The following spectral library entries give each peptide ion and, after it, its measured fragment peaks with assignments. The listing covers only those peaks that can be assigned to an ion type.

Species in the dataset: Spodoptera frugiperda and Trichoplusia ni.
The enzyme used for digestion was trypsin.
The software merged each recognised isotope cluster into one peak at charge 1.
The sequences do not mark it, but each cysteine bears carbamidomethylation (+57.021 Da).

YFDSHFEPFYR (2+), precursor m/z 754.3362
110.072 ... 508 <imm. H>
120.081 ... 451 <imm. F>
136.076 ... 1000 <imm. Y>
158.092 ... 64 <y(1)-NH3>
175.119 ... 458 <y(1)>
197.104 ... 68 <internal-SH-CO>
217.133 ... 48 <internal-PF-CO>
225.098 ... 229 <internal-SH>
245.129 ... 60 <internal-PF>
257.140 ... 70 <internal-HF-CO>
283.144 ... 459 <a(2)>
285.135 ... 120 <internal-HF>
311.137 ... 132 <b(2)>
321.155 ... 88 <y(2)-NH3>
322.113 ... 51 <internal-DSH-H2O>
338.182 ... 51 <y(2)>
340.126 ... 90 <internal-DSH>
372.165 ... 53 <internal-SHF>
426.166 ... 79 <b(3)>
487.193 ... 70 <internal-FDSH>
501.209 ... 37 <internal-SHFE>
565.276 ... 135 <y(4)-NH3>
582.304 ... 822 <y(4)>
622.260 ... 131 <a(5)>
650.253 ... 63 <b(5)>
693.335 ... 87 <y(5)-H2O>
711.346 ... 332 <y(5)>
797.323 ... 47 <b(6)>
858.414 ... 800 <y(6)>
926.365 ... 39 <b(7)>
995.473 ... 469 <y(7)>
1064.494 ... 46 <y(8)-H2O>
1082.505 ... 297 <y(8)>
1179.515 ... 54 <y(9)-H2O>
1197.532 ... 332 <y(9)>
1344.601 ... 78 <y(10)>
Confidence: 99%

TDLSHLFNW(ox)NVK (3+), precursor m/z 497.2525
110.072 ... 1000 <imm. H>
120.081 ... 612 <imm. F>
129.102 ... 722 <y(1)-H2O>
130.086 ... 301 <y(1)-NH3>
147.113 ... 485 <y(1)>
189.087 ... 297 <a(2)>
199.071 ... 54 <b(2)-H2O>
217.082 ... 261 <b(2)>
246.181 ... 116 <y(2)>
320.171 ... 132 <internal-LSH-H2O>
338.182 ... 285 <internal-LSH>
343.197 ... 50 <y(3)-NH3>
360.224 ... 109 <y(3)>
451.267 ... 52 <internal-LSHL>
453.208 ... 90 <internal-DLSH>
544.287 ... 240 <y(4)-H2O>
554.262 ... 44 <b(5)>
562.295 ... 61 <y(4)>
676.343 ... 80 <y(5)>
823.409 ... 307 <y(6)>
936.492 ... 237 <y(7)>
1073.557 ... 175 <y(8)>
1160.585 ... 47 <y(9)>
Confidence: 90%

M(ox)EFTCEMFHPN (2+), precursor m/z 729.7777
110.072 ... 930 <imm. H>
120.081 ... 773 <imm. F>
133.043 ... 106 <imm. C(cam)>
133.061 ... 83 <y(1)>
213.087 ... 340 <y(2)-NH3>
230.114 ... 1000 <y(2)>
249.091 ... 564 <a(2)>
259.076 ... 363 <b(2)-H2O>
277.086 ... 574 <b(2)>
349.162 ... 188 <y(3)-H2O>
360.156 ... 322 <b(3)-CH4SO>
367.170 ... 206 <y(3)>
416.176 ... 182 <internal-MFH>
421.121 ... 140 <internal-CEM>
424.152 ... 328 <b(3)>
514.238 ... 75 <y(4)>
522.169 ... 78 <internal-TCEM>
545.217 ... 83 <internal-EMFH>
645.281 ... 98 <y(5)>
774.323 ... 83 <y(6)>
934.347 ... 167 <y(7)>
1035.402 ... 160 <y(8)>
1182.469 ... 81 <y(9)>
Confidence: 99%